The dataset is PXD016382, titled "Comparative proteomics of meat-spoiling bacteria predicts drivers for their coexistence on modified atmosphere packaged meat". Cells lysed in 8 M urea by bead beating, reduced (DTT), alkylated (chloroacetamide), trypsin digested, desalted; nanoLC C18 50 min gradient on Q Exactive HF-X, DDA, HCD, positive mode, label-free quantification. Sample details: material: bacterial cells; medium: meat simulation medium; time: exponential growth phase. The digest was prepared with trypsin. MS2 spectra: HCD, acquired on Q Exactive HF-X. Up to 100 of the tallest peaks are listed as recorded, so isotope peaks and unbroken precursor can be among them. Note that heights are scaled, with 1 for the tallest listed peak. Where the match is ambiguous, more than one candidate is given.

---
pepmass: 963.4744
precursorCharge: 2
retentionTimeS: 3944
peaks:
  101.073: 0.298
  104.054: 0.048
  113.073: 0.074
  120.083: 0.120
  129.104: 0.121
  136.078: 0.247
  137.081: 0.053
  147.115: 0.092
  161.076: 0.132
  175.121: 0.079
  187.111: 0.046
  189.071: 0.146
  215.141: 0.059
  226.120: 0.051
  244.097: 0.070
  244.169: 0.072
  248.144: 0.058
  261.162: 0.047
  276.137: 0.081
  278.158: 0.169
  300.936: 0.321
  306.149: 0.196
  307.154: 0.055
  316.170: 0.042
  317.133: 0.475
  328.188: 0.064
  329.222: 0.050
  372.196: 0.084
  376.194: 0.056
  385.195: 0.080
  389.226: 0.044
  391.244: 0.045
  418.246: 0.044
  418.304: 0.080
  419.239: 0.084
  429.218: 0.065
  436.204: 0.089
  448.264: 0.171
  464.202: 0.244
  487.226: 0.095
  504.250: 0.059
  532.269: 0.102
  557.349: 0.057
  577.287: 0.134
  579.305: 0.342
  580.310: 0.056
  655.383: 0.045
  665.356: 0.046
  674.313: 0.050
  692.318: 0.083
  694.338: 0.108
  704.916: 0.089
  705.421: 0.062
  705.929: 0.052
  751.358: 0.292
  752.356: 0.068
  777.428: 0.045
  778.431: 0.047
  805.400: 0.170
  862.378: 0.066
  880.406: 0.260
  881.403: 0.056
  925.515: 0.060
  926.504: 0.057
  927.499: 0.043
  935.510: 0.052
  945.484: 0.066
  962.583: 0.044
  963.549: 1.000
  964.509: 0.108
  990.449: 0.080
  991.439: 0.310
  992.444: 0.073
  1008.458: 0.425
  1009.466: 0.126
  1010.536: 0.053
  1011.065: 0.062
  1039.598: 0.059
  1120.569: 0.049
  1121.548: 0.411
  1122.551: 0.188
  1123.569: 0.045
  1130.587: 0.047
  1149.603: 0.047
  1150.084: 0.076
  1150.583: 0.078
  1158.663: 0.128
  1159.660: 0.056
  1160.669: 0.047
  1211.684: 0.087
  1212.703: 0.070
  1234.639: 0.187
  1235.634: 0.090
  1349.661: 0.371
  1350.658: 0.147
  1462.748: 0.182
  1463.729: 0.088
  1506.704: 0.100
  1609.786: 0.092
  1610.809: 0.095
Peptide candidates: {"GMQFLDLIQEGN[Deamidated]MGLMK": 0.99}
Molecular formula: C83H136N20O26S3
Calculated mass: 1924.9097 Da
Error: +12.8 ppm
Matched intensity: 56%
Bond coverage: 15 of 16
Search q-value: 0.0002
Ions assigned: y1 +K = 147.115, y2 +M = 278.158, y3 +L = 391.244, y4 +G = 448.264, y5 +M = 579.305, y6 +N[Deamidated] = 694.338, y7 +G = 751.358, y8 +E = 880.406, y9 +Q = 1008.458, y10 +I = 1121.548, y11 +L = 1234.639, y12 +D = 1349.661, y13 +L = 1462.748, b2 +GM = 189.071, b3 +Q = 317.133, b4 +F = 464.202, b5 +L = 577.287, b6 +D = 692.318, b7 +L = 805.400, y1-H2O = 129.104, y8-H2O = 862.378, y9-H2O = 990.449, y9-NH3 = 991.439, b6-H2O = 674.313, a2 = 161.076, a4 = 436.204, int. QF-CO = 248.144, int. FL = 261.162, int. QF = 276.137, int. FLD = 376.194, int. QFL = 389.226, int. QFLD = 504.250, imm(Q) = 101.073, imm(M) = 104.054, imm(F) = 120.083, y5 M+1 = 580.310, y7 M+1 = 752.356, y8 M+1 = 881.403, y9-NH3 M+1 = 992.444, y9 M+1 = 1009.466, y10 M+1 = 1122.551, y11 M+1 = 1235.634, y12 M+1 = 1350.658